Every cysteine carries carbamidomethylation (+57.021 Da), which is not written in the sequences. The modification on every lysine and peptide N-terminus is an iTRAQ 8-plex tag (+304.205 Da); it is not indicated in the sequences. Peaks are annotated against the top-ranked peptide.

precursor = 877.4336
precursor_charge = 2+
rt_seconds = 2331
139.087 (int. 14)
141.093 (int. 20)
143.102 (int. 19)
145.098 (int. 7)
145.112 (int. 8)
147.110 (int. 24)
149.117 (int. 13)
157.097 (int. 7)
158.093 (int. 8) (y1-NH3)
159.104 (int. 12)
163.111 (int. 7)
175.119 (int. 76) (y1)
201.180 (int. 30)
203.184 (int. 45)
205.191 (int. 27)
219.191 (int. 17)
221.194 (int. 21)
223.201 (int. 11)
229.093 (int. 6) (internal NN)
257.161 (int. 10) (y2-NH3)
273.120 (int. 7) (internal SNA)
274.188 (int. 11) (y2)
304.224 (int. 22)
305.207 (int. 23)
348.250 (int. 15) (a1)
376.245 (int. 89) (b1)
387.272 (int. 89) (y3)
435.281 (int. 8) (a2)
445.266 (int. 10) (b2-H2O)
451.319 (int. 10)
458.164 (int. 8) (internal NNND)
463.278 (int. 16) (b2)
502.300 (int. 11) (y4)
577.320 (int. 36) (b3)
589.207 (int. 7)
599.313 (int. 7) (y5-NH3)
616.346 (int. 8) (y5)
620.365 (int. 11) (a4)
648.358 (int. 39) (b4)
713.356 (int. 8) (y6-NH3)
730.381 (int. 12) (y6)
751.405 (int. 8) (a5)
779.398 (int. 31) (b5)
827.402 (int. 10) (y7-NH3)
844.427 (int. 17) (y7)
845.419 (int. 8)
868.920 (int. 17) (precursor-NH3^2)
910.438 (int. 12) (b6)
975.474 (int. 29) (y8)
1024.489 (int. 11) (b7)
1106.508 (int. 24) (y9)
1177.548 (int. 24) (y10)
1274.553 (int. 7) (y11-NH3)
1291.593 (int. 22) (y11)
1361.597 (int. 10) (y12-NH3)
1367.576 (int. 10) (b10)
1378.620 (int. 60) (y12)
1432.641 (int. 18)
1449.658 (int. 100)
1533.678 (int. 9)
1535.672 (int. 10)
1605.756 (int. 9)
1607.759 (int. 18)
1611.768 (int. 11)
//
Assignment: ASNAMMNNNDLVR
Confidence in the match: firm, 99%
Competing matches: none found
PTMs: only the fixed ones
Formula: C63[13C]7H120N23[15N]O24S2
Error: -1.6 ppm
Bond coverage: 12 of 12
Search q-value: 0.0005
Measured neutral mass: 1752.853 Da
Stretches of unproven order: none

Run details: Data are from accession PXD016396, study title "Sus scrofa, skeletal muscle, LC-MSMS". The sample originates from Sus scrofa domesticus. Experimental condition: run type: fraction series; strain: Duroc x Landrace x Large White crossbred; material: longissimus dorsi skeletal muscle; multiplexed diets: control (1.31% lysine), lysine deficiency (0.83% lysine), lysine rescue, pooled reference; fraction: 14. Enzymatic digestion was performed using trypsin. The instrument in this experiment was Orbitrap Fusion; ions were fragmented by HCD.